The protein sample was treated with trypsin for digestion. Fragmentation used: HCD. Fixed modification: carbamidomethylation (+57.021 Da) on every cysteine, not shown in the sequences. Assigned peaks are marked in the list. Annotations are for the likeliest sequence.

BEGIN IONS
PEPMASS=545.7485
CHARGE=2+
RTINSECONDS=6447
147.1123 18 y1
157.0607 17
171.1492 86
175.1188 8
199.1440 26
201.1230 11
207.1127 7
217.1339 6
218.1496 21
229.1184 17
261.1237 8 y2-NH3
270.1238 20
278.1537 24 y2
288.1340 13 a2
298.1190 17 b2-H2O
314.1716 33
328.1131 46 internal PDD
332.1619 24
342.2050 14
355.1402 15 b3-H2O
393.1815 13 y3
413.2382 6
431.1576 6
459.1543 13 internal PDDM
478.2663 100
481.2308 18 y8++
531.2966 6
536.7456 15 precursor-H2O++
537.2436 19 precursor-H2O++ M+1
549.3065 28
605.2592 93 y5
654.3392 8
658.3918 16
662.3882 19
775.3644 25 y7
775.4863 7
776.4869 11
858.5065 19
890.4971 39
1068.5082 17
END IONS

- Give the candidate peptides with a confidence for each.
  EWGLPDDMK
Posterior probability: 99%
Further peaks fit a co-eluting peptide: VVDLLAPYAK, charge 2, m/z 544.82; its peaks: b2 = 199.1440; y2 = 218.1496; b3 = 314.1716; y4 = 478.2663; y5 = 549.3065; y6 = 662.3882; y8 = 890.4971